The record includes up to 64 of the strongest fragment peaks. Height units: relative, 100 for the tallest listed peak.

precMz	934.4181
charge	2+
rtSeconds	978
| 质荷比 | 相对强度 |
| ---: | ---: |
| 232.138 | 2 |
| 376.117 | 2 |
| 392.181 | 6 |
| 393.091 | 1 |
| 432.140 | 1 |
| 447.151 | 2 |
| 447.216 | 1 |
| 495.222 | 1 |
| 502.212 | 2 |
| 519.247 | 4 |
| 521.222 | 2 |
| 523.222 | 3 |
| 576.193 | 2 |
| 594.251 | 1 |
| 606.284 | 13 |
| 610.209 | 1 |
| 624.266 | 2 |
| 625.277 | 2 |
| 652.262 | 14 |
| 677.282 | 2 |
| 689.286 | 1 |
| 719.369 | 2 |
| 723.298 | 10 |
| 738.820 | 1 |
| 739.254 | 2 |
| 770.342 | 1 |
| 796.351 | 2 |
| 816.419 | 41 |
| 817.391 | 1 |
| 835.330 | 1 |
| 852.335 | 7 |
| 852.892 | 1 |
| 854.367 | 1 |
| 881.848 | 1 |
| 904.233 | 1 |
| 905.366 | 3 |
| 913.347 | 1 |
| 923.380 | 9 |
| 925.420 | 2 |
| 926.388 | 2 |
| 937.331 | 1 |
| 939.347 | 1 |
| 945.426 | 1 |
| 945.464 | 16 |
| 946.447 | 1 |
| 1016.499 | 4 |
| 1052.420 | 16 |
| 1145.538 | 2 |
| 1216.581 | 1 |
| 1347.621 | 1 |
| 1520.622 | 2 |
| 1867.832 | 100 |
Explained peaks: 232.14 (y2 +GR) | 519.25 (y5 +TDA) | 606.28 (y6 +S) | 719.37 (y7 +I) | 816.42 (y8 +P) | 945.46 (y9 +E) | 1016.50 (y10 +A) | 1145.54 (y11 +E) | 1216.58 (y12 +A) | 796.35 (y15^2+ +DME) | 852.89 (y16^2+ +L) | 392.18 (b3 +YLD) | 523.22 (b4 +M) | 652.26 (b5 +E) | 723.30 (b6 +A) | 852.34 (b7 +E) | 923.38 (b8 +A) | 1052.42 (b9 +E) | 905.37 (b8-H2O) | 495.22 (a4) | 624.27 (a5) | 925.42 (precursor-H2O^2+) | 1867.83 (precursor) | 376.12 (internal-DME) | 447.15 (internal-DMEA)
What it could be:
  YLDMEAEAEPISTDAGR - 99%
Modified residues: none; Cleavages seen: 13 of 16; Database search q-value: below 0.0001; From protein: Putative ATP-binding protein (Amuc_0350, B2UMY3); Taxon: Akkermansia muciniphila; Order taken from the database: T13-A15, G16-R17

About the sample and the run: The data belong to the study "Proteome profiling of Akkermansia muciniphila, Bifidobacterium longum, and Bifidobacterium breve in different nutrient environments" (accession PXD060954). organism=Akkermansia muciniphila ATCC BAA-835. Experimental condition: strain: ATCC BAA-835; treatment: monoculture; medium: BHI base medium; material: cell pellet; time: 24 h. The peptides come from proteins digested with trypsin. Spectra were acquired on timsTOF Pro.